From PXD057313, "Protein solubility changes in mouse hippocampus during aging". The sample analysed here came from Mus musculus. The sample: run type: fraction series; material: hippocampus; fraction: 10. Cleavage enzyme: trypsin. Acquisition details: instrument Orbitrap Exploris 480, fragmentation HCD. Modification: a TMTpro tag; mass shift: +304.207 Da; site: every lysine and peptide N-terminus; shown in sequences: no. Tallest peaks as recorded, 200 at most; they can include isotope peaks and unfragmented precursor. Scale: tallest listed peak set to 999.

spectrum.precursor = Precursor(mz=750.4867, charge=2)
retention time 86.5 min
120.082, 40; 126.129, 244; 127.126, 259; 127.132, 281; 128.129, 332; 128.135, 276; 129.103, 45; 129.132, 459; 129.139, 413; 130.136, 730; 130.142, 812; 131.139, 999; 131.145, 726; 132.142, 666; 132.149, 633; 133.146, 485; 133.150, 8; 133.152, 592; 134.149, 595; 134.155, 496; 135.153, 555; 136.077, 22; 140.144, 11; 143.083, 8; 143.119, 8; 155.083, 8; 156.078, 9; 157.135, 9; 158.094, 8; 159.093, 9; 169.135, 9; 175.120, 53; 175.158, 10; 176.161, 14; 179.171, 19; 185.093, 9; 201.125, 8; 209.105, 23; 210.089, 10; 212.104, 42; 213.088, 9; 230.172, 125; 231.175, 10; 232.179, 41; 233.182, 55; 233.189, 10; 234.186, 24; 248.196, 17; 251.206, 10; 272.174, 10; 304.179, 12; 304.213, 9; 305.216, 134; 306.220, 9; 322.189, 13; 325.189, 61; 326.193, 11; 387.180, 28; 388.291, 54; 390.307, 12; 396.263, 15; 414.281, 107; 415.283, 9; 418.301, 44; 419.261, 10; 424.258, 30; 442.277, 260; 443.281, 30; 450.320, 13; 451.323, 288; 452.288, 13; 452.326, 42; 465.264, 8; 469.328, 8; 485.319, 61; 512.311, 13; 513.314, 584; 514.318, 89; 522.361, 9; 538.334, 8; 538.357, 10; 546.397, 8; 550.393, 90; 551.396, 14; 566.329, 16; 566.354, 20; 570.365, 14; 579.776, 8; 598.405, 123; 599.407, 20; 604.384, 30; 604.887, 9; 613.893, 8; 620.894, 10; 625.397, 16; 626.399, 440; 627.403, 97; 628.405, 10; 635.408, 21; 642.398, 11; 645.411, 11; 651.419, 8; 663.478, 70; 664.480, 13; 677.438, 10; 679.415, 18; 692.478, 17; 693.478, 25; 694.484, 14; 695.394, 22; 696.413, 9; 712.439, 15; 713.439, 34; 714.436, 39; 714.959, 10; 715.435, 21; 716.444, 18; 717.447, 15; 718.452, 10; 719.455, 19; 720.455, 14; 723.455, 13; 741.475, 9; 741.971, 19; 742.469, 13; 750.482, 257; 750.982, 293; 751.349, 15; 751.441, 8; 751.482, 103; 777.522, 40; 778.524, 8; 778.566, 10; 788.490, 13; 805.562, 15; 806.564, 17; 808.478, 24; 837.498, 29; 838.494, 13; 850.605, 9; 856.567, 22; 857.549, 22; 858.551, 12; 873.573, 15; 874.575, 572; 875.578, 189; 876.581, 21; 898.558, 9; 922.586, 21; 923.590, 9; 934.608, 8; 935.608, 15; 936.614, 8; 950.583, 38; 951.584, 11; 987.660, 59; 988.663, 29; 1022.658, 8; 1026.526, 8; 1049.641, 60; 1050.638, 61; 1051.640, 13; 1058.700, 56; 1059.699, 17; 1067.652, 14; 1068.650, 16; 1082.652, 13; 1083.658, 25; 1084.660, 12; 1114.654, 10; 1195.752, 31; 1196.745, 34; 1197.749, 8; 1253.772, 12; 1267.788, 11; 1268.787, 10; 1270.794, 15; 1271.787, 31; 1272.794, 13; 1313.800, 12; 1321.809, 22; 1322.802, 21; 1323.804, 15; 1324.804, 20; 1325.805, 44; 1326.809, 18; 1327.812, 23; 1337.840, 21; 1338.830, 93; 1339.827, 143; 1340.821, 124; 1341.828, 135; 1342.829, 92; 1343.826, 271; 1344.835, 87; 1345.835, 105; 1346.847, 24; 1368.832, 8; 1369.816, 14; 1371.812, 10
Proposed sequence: HAIPNLVK (prob. 99%)
Elemental formula: C57[13C]14H120N14[15N]4O16
Mass error: +7.2 ppm
Matched intensity: 77%
Bond coverage: 7 of 7
Annotated peaks: 126.129 reporter, 127.126 reporter, 127.132 reporter, 128.129 reporter, 128.135 reporter, 129.132 reporter, 129.139 reporter, 130.136 reporter, 130.142 reporter, 131.139 reporter, 131.145 reporter, 132.142 reporter, 132.149 reporter, 133.146 reporter, 133.150 reporter, 133.152 reporter, 134.149 reporter, 134.155 reporter, 135.153 reporter, 212.104 int(PN), 305.216 tag ion, 306.220 tag ion M+1, 325.189 int(IPN), 326.193 int(IPN) M+1, 414.281 a1, 415.283 a1 M+1, 424.258 int(PNLV), 442.277 b1, 443.281 b1 M+1, 451.323 y1, 452.326 y1 M+1, 485.319 a2, 513.314 b2, 514.318 b2 M+1, 550.393 y2, 551.396 y2 M+1, 598.405 a3, 599.407 a3 M+1, 626.399 b3, 627.403 b3 M+1, 628.405 b3 M+2, 663.478 y3, 664.480 y3 M+1, 723.455 b4, 741.475 p-18^2, 741.971 p-17^2, 742.469 p-17^2 M+1, 777.522 y4, 778.524 y4 M+1, 837.498 b5, 857.549 y5-17, 858.551 y5-17 M+1, 874.575 y5, 875.578 y5 M+1, 876.581 y5 M+2, 922.586 a6, 923.590 a6 M+1, 950.583 b6, 951.584 b6 M+1, 987.660 y6, 988.663 y6 M+1, 1058.700 y7, 1059.699 y7 M+1